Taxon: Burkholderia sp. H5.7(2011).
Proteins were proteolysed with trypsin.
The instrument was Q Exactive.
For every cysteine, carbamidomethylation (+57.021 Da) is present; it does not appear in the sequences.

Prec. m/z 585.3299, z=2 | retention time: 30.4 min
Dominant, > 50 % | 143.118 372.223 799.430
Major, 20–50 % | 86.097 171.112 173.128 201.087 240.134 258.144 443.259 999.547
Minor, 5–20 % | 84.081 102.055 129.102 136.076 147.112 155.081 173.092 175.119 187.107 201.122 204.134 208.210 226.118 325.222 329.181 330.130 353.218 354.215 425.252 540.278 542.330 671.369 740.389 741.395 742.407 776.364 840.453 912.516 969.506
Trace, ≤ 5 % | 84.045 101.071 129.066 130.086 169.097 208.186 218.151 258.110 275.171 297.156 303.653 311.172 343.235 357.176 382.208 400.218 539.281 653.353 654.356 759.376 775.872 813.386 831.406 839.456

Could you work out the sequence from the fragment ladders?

The 2+ precursor ion, m/z 585.3299, has neutral mass 1168.645 Da.

Reading from the C-terminal end, the y series starts at water plus a proton (19.018):
y1 147.112: +128.094 = K
y2 218.151: +71.039 = A
y3 275.171: +57.020 = G
y4 372.223: +97.052 = P
y5 443.259: +71.036 = A
y6 542.330: +99.071 = V
y7 671.369: +129.039 = E
y8 742.407: +71.038 = A
y9 799.430: +57.023 = G
y10 912.516: +113.086 = L/I
y11 999.547: +87.031 = S
Delta mass, final y ion to intact peptide (MH+): 170.11 = a gap that fits A + V, or G + L/I (order open)

b series, N-terminal residue first, counted from a proton (1.007):
b2 171.112: +170.105 = a gap that fits A + V, or G + L/I (order open)
b3 258.144: +87.032 = S

From these steps alone: [gap 170.105]SLGAEVAPGAK. I and L are not distinguished.

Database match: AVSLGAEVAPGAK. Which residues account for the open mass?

170.105: AV, 170.106 by calculation
The peptide's calculated mass is 1168.645 Da.

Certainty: 0.99
Fragment assignments:
84.05  immonium E-H2O
84.08  immonium K-NH3
86.10  immonium L/I
101.07  internal-GA-CO
102.06  immonium E
129.07  internal-GA
129.10  y1-H2O
130.09  y1-NH3
143.12  a2
147.11  y1
155.08  internal-PG
169.10  internal-AP
171.11  b2
173.09  internal-AE-CO
187.11  internal-VS
201.09  internal-AE
201.12  y2-NH3
218.15  y2
226.12  internal-APG
240.13  b3-H2O
258.11  internal-GAE
258.14  b3
275.17  y3
297.16  internal-APGA
329.18  internal-SLGA
353.22  b4-H2O
354.22  y4-H2O
357.18  internal-GAEV
372.22  y4
400.22  y9 2+
443.26  y5
542.33  y6
653.35  y7-H2O
671.37  y7
742.41  y8
799.43  y9
912.52  y10
999.55  y11